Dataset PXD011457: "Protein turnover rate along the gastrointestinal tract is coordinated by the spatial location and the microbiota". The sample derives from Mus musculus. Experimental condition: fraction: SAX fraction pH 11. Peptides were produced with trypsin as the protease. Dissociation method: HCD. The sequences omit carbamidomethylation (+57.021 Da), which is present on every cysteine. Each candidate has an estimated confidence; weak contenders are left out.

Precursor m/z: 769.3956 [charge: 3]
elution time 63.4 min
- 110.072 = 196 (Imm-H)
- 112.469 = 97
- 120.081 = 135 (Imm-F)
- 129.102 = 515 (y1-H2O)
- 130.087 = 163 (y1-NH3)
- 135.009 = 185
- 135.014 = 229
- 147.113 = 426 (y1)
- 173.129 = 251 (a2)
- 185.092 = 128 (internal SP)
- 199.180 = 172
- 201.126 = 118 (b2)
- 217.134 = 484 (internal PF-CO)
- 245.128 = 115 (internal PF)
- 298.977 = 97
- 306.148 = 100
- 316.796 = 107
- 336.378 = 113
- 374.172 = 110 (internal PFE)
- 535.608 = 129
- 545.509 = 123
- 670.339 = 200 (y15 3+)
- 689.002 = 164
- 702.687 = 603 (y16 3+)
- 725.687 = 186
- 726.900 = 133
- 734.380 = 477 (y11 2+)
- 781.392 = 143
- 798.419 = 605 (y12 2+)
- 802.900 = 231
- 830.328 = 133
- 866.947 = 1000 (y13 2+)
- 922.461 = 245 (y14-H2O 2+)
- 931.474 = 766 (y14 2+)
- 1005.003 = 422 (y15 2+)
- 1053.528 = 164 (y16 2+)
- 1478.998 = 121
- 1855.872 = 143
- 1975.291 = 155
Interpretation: ISPFEHQTYCQRTLREIK (fairly confident)
PTMs: only the fixed ones | Chemical formula: C101H160N30O30S | Calculated mass: 2305.1637 Da | Bonds covered: 7 of 17 | Measured neutral mass: 2305.165 Da | Order not shown by the fragments: I1-S2, T8-I17